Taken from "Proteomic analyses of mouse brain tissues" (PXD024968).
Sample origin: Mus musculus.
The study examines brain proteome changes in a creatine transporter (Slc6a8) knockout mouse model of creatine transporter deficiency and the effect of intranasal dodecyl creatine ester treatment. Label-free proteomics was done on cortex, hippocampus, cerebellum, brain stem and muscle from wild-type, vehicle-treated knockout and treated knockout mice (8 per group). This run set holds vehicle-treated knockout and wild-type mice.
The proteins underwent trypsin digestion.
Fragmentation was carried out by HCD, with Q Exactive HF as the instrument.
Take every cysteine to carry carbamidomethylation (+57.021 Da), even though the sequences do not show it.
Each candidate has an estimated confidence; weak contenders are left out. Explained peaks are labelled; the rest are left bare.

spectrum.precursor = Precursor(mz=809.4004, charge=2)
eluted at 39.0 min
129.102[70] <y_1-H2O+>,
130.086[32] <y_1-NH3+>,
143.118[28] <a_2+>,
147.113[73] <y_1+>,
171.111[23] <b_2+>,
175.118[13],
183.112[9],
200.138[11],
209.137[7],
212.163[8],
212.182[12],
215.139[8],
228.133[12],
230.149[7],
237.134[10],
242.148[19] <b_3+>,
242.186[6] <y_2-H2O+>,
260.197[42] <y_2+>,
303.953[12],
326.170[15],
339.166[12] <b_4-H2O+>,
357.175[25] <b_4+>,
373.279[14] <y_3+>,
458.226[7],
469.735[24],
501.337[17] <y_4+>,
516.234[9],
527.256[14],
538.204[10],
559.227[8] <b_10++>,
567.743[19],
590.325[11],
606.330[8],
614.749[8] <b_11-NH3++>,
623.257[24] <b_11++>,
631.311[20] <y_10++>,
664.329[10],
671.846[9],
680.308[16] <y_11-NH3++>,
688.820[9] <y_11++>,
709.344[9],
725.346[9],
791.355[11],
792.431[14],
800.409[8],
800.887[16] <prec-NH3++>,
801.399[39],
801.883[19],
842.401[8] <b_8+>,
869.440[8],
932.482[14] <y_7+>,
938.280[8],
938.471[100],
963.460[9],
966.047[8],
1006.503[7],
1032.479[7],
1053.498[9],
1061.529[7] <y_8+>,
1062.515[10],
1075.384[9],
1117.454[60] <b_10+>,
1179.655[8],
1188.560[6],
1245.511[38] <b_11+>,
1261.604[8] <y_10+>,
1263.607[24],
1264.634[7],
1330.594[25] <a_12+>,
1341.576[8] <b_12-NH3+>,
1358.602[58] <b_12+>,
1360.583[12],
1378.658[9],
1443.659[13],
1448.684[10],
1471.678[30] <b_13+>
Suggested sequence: GLADAEERCDQLIK (prob. 99%)
Elemental formula: C66H112N20O25S
Cleavages seen: 10 of 13
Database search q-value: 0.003
Observed mass: 1616.786 Da
Peptide ends: one end was not made by the enzyme